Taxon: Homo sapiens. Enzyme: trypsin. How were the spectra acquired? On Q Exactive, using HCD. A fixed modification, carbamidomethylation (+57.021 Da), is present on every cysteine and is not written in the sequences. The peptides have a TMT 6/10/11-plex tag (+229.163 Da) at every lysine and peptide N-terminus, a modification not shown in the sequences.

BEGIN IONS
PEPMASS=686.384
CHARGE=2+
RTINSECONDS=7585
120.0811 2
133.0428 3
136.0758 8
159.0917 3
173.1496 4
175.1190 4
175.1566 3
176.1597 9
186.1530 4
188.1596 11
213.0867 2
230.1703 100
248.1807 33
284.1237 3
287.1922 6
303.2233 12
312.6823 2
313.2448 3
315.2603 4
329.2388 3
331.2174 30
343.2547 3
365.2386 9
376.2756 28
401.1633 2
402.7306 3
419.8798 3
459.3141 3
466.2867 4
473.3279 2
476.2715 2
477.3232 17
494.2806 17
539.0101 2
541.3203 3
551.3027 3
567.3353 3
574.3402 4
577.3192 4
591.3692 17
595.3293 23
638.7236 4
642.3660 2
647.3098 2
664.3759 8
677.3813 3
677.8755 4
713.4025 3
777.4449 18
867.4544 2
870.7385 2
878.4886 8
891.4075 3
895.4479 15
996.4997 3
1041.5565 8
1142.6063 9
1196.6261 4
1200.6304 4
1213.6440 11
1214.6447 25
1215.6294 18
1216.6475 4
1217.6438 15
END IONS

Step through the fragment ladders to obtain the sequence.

The precursor ion at m/z 686.384 carries charge 2+, so its neutral mass is 1370.753 Da.

y series, reading in from the C-terminus, initial value water plus a proton (19.018):
y1 376.2756: +357.2578 = K(+229.16)
y2 477.3232: +101.0476 = T
y3 591.3692: +114.0460 = N
y4 777.4449: +186.0757 = W
y5 878.4886: +101.0437 = T
y6 1041.5565: +163.0679 = Y
Subtracting the last y ion from MH+: 330.20 = T with the terminal +229.16

b ladder, starting at 1.007 for a proton, read from the N-terminus:
b1 331.2174: +330.2101 = T with the terminal +229.16
b2 494.2806: +163.0632 = Y
b3 595.3293: +101.0487 = T
b5 895.4479: +300.1186 = a mass that would fit H + Y, or N + W
b6 996.4997: +101.0518 = T
Taking water and the last b ion from MH+ leaves 357.25 = K(+229.16)

matched_peptide = TYTWNTK; calculated_mass = 1370.760 Da.

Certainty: 99%
Labelled peaks: 230.1703 -> intact tag; 331.2174 -> b1; 376.2756 -> y1; 595.3293 -> b3; 777.4449 -> y4; 494.2806 -> b2; 477.3232 -> y2; 591.3692 -> y3; 895.4479 -> b5; 303.2233 -> a1; 878.4886 -> y5; 1041.5565 -> y6; 136.0758 -> Y immonium; 577.3192 -> b3-H2O; 574.3402 -> y3-NH3; 466.2867 -> a2; 677.8755 -> precursor-NH3^2+; 677.3813 -> precursor-H2O^2+; 459.3141 -> y2-H2O; 567.3353 -> a3; 159.0917 -> W immonium; 996.4997 -> b6; 867.4544 -> a5; 476.2715 -> b2-H2O